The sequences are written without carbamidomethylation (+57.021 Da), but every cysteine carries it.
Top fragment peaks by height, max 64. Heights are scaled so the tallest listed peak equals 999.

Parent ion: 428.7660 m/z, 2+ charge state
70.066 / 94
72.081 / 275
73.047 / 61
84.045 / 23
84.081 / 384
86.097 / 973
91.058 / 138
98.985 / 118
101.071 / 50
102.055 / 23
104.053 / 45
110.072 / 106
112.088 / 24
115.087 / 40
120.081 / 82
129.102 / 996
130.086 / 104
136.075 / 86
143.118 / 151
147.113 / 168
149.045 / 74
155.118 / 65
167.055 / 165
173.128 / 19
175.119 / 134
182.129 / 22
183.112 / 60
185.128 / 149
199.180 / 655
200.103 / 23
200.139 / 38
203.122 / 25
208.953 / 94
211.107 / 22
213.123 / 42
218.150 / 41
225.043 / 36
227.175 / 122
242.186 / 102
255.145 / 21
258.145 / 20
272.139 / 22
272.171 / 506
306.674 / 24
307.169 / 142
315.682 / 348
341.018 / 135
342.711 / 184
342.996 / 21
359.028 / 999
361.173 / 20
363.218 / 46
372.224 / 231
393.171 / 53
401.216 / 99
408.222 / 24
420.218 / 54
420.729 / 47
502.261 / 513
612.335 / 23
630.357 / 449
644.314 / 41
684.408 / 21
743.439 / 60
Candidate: ILKTEPR (firm)
Chemical formula: C38H69N11O11 | Monoisotopic mass: 855.5178 Da | Explained intensity: 50% | Bond coverage: 6 of 6 | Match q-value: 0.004 | Precursor neutral mass: 855.517 Da
Peak annotations: imm P at 70.066, imm E-H2O at 84.045, imm K-NH3 at 84.081, imm L/I at 86.097, imm E at 102.055, imm R-NH3 at 112.088, y1 at 175.119, a2 at 199.180, b2 at 227.175, int. LK at 242.186, y2-NH3 at 255.145, y2 at 272.171, y5-H2O++ at 306.674, y5-NH3++ at 307.169, y5++ at 315.682, y6-H2O++ at 363.218, y6++ at 372.224, y3 at 401.216, y4 at 502.261, y5 at 630.357, y6 at 743.439

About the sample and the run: Protein digestion was performed with trypsin.